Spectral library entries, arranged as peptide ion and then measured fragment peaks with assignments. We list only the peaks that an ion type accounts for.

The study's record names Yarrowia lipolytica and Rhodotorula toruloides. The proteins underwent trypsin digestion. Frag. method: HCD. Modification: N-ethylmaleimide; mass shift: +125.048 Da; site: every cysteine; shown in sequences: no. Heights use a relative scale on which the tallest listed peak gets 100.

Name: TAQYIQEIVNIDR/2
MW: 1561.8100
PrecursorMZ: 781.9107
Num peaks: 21
145.10 10 a(2)
173.09 15 b(2)
175.12 12 y(1)
200.10 10 AQ internal
264.13 8 QY-CO internal
290.15 10 y(2)
292.13 9 QY internal
301.15 29 b(3)
403.23 8 y(3)
436.22 8 a(4)
464.22 19 b(4)
517.27 21 y(4)
577.30 10 b(5)
616.35 23 y(5)
686.87 24 y(11)-H2O++
729.43 23 y(6)
858.48 25 y(7)
969.51 9 y(8)-NH3
986.53 100 y(8)
1099.62 60 y(9)
1262.67 59 y(10)
Estimated probability: 99%